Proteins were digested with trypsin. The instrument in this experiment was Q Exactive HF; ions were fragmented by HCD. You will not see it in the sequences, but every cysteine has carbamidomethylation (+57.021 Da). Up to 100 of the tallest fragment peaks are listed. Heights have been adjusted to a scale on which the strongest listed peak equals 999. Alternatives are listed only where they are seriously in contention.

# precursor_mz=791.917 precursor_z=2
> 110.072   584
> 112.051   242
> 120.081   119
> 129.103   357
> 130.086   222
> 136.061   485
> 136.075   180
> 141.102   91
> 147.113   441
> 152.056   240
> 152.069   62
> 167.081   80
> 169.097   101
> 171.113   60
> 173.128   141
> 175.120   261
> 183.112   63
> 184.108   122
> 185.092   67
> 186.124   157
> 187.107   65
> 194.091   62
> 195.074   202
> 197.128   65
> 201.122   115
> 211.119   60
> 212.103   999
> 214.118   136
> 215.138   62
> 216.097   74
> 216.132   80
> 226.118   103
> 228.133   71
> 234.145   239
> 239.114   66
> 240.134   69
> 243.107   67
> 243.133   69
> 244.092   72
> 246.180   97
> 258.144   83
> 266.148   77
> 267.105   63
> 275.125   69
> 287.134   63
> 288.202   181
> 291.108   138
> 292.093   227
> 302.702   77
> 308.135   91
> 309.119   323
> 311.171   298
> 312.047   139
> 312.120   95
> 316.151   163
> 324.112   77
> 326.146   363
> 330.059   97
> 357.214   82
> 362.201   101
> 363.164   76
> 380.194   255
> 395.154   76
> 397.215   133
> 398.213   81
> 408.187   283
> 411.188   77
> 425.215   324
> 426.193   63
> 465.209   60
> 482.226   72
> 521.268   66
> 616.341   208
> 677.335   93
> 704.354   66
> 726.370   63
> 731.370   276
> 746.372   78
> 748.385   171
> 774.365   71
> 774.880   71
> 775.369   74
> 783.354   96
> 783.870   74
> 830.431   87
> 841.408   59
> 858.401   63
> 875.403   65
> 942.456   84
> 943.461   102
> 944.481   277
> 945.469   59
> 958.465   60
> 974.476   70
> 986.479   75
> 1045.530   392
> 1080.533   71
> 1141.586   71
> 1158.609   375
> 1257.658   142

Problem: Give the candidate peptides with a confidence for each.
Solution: NPNVLTNVDNQQVK, probability 99%

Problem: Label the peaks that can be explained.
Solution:
129.103 y(1)-H2O+
130.086 y(1)-NH3+
147.113 y(1)+
184.108 a(2)+
194.091 b(2)-H2O+
195.074 b(2)-NH3+
212.103 b(2)+
246.180 y(2)+
308.135 b(3)-H2O+
309.119 b(3)-NH3+
311.171 internal PNV
326.146 b(3)+
357.214 y(3)-NH3+
408.187 b(4)-NH3+
425.215 b(4)+
521.268 b(5)-NH3+
616.341 y(5)+
731.370 y(6)+
830.431 y(7)+
944.481 y(8)+
1045.530 y(9)+
1141.586 y(10)-NH3+
1158.609 y(10)+

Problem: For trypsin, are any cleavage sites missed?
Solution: No site was missed.

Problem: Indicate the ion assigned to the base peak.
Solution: The peak at m/z 212.103 is assigned to b(2)+, which represents the first 2 residues (NP), charge 1+.

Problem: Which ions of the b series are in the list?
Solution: b2, b3 and b4.

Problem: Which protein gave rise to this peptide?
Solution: Homeobox protein dve-1 (dve-1, Q86MI0, Caenorhabditis elegans), residues 128 to 141.